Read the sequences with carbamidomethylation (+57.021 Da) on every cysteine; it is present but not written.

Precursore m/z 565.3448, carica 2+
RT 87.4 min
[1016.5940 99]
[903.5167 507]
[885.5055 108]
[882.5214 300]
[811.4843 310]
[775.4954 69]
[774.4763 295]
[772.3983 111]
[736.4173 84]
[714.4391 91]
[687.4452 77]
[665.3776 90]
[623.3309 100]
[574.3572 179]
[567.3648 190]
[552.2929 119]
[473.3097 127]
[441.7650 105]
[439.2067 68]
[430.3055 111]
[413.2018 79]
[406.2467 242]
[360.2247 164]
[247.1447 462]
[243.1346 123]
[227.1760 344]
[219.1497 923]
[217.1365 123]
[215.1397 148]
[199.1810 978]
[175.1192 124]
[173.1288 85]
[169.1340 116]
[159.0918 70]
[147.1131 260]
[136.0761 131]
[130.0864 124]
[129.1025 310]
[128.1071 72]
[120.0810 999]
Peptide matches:
1. LLESLTLNVK [confident]
Modified residues: none
Theoretical neutral mass: 1128.6754 Da
Share of listed intensity explained: 40%
Bonds covered: 8 of 9
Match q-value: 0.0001
From protein: Uncharacterized protein (A0A8R2M2D5)
Position in protein: 958-967
Protein's organism: Bombyx mori
Observed mass: 1128.675 Da
Residues whose order the peaks leave open: N8-V9
Peak identities:
y1-H2O 129.1025
y1-NH3 130.0864
y1 147.1131
a2 199.1810
b2 227.1760
y3 360.2247
y4 473.3097
y5 574.3572
y6 687.4452
y7 774.4763
y8-H2O 885.5055
y8 903.5167
y9 1016.5940

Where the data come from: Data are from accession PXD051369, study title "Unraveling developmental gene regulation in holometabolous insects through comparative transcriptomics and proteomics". Material from Bombyx mori was analysed. Recorded for this sample: material: whole animal; time: pupa, day 3 post-pupation; stage: pupa. Cleavage enzyme: trypsin. Instrument: Orbitrap Exploris 480; fragmentation: HCD.